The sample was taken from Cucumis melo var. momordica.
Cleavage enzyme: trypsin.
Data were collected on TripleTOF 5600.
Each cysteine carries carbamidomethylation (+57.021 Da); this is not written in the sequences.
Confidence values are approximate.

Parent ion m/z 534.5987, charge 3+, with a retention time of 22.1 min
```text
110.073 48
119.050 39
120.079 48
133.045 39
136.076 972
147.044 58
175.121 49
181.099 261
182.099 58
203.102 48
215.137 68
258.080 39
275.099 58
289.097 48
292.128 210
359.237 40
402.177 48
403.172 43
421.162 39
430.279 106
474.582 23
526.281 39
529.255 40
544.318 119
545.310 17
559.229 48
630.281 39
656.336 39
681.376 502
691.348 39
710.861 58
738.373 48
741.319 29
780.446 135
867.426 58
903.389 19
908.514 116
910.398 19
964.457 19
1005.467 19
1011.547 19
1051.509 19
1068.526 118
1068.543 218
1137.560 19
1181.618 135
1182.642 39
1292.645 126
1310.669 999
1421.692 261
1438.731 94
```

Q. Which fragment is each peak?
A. {"1310.669": "y11", "136.076": "immonium Y", "681.376": "y6", "1421.692": "y12-NH3", "1068.543": "y9", "292.128": "b2", "1181.618": "y10", "780.446": "y7", "1292.645": "y11-H2O", "544.318": "y5", "908.514": "y8", "430.279": "y4", "1438.731": "y12", "710.861": "y12-H2O 2+", "275.099": "b2-NH3", "175.121": "y1", "110.073": "immonium H", "289.097": "internal CQ", "402.177": "internal LCQ", "359.237": "y3", "133.045": "immonium C(cam)", "903.389": "b7-H2O", "1051.509": "y9-NH3"}

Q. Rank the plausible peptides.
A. {"YQELCQVHNAALR": 0.99}